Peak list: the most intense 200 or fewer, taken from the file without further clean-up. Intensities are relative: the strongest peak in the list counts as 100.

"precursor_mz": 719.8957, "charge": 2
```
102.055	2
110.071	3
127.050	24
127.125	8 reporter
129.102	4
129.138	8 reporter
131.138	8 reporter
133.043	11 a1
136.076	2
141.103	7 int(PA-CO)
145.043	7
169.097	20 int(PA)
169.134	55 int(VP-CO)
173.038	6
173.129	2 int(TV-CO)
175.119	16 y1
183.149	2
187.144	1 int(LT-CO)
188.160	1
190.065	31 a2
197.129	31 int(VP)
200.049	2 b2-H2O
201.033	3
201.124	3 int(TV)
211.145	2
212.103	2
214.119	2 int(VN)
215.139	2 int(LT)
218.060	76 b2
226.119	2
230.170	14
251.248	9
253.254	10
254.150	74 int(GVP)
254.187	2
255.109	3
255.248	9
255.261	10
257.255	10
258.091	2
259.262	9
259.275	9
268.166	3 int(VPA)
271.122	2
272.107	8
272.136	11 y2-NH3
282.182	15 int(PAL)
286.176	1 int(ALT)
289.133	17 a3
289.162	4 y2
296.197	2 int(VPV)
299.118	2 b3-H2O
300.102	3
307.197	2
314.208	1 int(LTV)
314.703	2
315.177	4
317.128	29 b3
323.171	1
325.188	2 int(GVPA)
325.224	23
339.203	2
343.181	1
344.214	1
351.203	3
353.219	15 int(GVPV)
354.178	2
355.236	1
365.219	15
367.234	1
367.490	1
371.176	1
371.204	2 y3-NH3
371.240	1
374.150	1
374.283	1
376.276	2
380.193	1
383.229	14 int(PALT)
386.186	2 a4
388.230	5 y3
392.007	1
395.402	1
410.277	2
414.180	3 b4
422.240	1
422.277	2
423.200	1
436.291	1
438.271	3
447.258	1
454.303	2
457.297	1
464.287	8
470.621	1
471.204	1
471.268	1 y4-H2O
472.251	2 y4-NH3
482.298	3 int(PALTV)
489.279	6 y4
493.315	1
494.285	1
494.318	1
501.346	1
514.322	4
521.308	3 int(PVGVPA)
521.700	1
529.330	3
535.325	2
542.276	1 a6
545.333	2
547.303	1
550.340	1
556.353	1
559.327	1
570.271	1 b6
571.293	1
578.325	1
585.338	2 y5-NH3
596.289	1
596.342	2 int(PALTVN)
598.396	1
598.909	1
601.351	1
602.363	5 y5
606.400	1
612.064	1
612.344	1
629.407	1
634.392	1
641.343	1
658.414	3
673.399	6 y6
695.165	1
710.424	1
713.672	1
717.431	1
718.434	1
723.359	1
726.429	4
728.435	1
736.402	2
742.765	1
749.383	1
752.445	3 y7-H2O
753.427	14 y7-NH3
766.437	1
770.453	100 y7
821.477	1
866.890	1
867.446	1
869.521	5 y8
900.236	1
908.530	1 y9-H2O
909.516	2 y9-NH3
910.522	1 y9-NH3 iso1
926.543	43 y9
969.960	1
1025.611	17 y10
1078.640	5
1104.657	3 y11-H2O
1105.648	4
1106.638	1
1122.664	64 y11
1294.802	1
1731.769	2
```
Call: C[Carbamidomethyl]GVPVGVPALTVNR, 99%
Modified residues: carbamidomethylation on C1 | Molecular formula: C62H107N19O18S | Monoisotopic mass: 1437.7762 Da | Precursor mass error: +0.4 ppm | Cleavages seen: 12 of 13 | Measured neutral mass: 1437.777 Da

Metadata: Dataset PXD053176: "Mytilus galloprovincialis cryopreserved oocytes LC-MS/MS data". The analysed material came from Mytilus galloprovincialis. The sample: material: oocytes; multiplexed conditions: seawater control, DMSO 1.5 M, ethylene glycol 1.5 M, each cryoprotectant with flash freezing or monitored slow freezing; fraction: 4. Proteins were proteolysed with trypsin. Recorded on LTQ Orbitrap Elite.